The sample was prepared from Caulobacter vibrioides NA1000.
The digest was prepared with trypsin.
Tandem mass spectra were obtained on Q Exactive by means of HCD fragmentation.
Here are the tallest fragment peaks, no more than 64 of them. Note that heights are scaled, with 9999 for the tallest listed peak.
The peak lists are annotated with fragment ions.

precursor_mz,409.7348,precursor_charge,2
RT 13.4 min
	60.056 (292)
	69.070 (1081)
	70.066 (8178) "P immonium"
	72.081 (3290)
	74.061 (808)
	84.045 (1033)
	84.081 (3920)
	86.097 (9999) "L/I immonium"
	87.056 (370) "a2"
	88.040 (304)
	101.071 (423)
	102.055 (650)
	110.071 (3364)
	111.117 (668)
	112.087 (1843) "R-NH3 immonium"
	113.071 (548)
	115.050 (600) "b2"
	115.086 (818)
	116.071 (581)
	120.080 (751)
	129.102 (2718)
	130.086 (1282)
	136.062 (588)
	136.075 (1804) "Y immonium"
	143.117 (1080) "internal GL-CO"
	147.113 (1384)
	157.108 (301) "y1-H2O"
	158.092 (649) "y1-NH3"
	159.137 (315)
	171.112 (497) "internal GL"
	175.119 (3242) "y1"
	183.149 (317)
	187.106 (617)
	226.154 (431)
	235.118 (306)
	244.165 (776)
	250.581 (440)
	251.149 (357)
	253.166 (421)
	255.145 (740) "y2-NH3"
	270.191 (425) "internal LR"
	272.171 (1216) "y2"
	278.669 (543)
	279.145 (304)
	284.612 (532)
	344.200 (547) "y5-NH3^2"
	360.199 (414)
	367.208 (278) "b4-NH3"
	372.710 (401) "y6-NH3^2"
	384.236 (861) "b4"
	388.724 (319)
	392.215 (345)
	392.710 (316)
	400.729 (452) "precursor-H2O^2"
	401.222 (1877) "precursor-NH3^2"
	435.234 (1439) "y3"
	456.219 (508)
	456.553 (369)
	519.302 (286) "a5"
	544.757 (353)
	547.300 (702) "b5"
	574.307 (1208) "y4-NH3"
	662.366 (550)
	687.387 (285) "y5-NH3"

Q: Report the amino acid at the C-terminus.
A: R = arginine.

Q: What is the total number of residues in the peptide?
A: 7 residues.

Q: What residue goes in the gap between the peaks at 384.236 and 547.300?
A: The observed gap, 163.064, agrees with the residue mass of tyrosine (Y), 163.063.

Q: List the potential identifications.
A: GGLRYPR 0.90

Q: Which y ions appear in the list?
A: y1, y2 and y3.

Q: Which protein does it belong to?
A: M61 glycyl aminopeptidase (CCNA_03146, A0A0H3CCH2), residues 628 to 634.

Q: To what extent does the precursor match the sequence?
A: With a calculated m/z of 409.7352, the error comes to -1.0 ppm.